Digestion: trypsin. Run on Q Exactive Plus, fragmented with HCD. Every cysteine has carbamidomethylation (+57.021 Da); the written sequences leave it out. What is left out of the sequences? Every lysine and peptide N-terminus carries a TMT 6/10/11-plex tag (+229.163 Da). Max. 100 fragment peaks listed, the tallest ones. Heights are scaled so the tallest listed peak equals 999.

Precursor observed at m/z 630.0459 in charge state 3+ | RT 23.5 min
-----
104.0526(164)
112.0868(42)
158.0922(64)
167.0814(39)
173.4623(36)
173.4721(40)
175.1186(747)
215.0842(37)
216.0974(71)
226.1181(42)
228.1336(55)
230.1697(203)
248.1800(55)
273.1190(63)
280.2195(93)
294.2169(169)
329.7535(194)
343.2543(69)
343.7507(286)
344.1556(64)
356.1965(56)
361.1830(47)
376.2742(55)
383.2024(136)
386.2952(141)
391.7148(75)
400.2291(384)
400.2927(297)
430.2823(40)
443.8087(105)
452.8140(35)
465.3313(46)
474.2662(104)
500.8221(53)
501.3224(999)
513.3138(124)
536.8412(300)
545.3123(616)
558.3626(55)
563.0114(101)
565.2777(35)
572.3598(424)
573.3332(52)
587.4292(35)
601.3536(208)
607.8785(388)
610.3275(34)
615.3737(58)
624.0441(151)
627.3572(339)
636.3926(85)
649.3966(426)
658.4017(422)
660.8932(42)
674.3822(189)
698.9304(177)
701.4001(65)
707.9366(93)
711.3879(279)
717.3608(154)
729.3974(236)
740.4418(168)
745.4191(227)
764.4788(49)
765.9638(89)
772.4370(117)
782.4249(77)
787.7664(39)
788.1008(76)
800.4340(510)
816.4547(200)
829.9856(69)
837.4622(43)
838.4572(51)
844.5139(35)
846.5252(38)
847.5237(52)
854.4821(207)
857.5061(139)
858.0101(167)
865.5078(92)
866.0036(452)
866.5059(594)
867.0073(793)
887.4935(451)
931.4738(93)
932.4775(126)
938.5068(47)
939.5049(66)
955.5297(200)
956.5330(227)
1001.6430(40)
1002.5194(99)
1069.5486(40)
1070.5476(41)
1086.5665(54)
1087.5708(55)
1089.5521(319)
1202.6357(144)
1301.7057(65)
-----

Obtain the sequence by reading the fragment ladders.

The 3+ precursor at m/z 630.0459 corresponds to a neutral mass of 1887.116 Da.

y ions: C-terminus first, starting mass water plus a proton (19.018):
y1 175.1186: +156.1008 = R
y ion 361.1830: +186.0644 = a gap that fits W, or A + D, or E + G (order open)
y ion 474.2662: +113.0832 = L/I
y ion 573.3332: +99.0670 = V
y ion 674.3822: +101.0490 = T
y ion 745.4191: +71.0369 = A
y ion 816.4547: +71.0356 = A
y ion 887.4935: +71.0388 = A
y ion 1002.5194: +115.0259 = D
y ion 1089.5521: +87.0327 = S
y ion 1202.6357: +113.0836 = L/I
y ion 1301.7057: +99.0700 = V
Intact peptide (MH+) less the final y ion: 586.42 = K(+229.16) with the terminal +229.16

b series, read from the N-terminus, starting from a proton (1.007):
b1 587.4292: +586.4219 = K(+229.16) with the terminal +229.16
b ion 1001.6430: +414.2138 = a gap, not read here

These singly charged ions give only part of the sequence: KVLSDAAATVL<gap 186.0644>R. Leu and Ile weigh the same, so both are written L.

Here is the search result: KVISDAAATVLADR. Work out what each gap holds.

AD weighs 186.064, for the gap of 186.0644.
The peptide's calculated mass is 1887.120 Da.

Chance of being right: 99%
Marked peaks: 501.3224 [b5++], 175.1186 [y1], 887.4935 [y9], 649.3966 [b9-H2O++], 572.3598 [b7++], 658.4017 [b9++], 607.8785 [b8++], 1089.5521 [y11], 536.8412 [b6++], 400.2927 [b3++], 343.7507 [b2++], 745.4191 [y7], 230.1697 [intact tag], 816.4547 [y8], 674.3822 [y6], 698.9304 [b10-H2O++], 294.2169 [b1++], 858.0101 [b13++ M+1], 624.0441 [parent-H2O+++], 1202.6357 [y12], 857.5061 [b13++], 443.8087 [b4++], 474.2662 [y4], 1002.5194 [y10], 707.9366 [b10++], 1301.7057 [y13], 158.0922 [y1-NH3], 344.1556 [y3-NH3], 273.1190 [y2-NH3], 573.3332 [y5], 764.4788 [b11++], 361.1830 [y3], 112.0868 [Imm-R-NH3], 1001.6430 [b5], 587.4292 [b1]
Probably mixed in: LSDPSAMTNLNLPQR (3+), giving 400.2291 [y3], 430.2823 [b2], 513.3138 [y4], 545.3123 [b3], 627.3572 [y5], 729.3974 [b5], 740.4418 [y6], 800.4340 [b6], 854.4821 [y7], 931.4738 [b7], 955.5297 [y8], 1086.5665 [y9]